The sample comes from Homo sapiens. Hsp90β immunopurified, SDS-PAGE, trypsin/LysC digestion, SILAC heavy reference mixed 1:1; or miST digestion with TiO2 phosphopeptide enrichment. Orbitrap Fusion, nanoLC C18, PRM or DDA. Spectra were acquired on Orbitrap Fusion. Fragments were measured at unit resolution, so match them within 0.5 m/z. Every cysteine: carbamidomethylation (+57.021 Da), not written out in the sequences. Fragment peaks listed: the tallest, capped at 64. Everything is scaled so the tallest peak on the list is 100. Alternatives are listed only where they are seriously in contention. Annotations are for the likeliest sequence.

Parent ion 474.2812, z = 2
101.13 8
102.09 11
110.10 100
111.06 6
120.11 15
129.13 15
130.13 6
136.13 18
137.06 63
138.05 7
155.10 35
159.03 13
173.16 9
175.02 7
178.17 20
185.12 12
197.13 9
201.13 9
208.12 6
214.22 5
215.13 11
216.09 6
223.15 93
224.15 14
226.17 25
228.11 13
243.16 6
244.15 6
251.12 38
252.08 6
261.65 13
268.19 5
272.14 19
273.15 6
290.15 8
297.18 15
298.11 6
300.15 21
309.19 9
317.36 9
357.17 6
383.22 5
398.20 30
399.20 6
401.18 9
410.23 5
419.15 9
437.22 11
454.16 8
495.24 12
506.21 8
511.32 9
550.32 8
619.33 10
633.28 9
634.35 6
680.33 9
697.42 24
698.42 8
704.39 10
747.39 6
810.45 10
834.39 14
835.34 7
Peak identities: 155.10 = y1 | 226.17 = y2 | 297.18 = y3 | 398.20 = y4 | 511.32 = y5 | 697.42 = y6 | 810.45 = y7 | 251.12 = b2 | 437.22 = b3 | 550.32 = b4 | 137.06 = y1-H2O | 208.12 = y2-H2O | 680.33 = y6-NH3 | 419.15 = b3-H2O | 633.28 = b5-H2O | 704.39 = b6-H2O | 223.15 = a2 | 159.03 = immonium W | 399.20 = y4 isotope | 698.42 = y6 isotope
Suggested sequence: HIWITAAK[Label:13C(6)15N(2)] (prob. 0.99)
Elemental formula: C39[13C]6H70N10[15N]2O10
Explained intensity: 46%
Measured neutral mass: 946.548 Da
Order taken from the database: none